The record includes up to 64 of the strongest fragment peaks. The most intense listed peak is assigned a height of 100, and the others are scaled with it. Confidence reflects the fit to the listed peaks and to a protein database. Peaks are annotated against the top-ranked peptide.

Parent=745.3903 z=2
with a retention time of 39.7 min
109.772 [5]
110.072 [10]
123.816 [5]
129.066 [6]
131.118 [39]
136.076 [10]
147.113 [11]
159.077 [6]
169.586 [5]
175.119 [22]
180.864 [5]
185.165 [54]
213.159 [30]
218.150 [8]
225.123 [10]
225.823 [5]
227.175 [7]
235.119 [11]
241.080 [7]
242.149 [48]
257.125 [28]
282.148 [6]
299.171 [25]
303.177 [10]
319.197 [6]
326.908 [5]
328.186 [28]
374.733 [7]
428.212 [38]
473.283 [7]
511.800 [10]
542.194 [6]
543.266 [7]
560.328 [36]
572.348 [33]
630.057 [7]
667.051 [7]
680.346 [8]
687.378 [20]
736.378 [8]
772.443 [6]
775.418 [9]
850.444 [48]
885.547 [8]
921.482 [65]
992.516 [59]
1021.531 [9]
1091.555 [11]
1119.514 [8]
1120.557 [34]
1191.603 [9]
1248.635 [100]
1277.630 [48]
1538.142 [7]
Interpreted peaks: 129.066 is internal-GA, 136.076 is immonium Y, 175.119 is y1, 225.123 is b2-17, 242.149 is b2, 257.125 is internal-QGA, 282.148 is b3-17, 299.171 is b3, 303.177 is y2, 473.283 is y4, 572.348 is y5, 680.346 is y13-17^2, 687.378 is y6, 736.378 is p-18^2, 850.444 is y7, 921.482 is y8, 992.516 is y9, 1120.557 is y10, 1191.603 is y11, 1248.635 is y12
Call: LQGAQAAYDVGIQR [confident]
Modified residues: none
Monoisotopic mass: 1488.7685 Da
Cleavages seen: 11 of 13
Protein match: FAS1-like dehydratase domain-containing protein (Pden_3229, A1B716)
Protein positions: 288-301
Observed mass: 1488.766 Da

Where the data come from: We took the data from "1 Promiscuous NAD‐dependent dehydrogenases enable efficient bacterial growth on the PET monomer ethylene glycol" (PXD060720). The sample was obtained from Paracoccus denitrificans SD1. Proteins were proteolysed with trypsin. Instrument and fragmentation method: Orbitrap Exploris 480, HCD.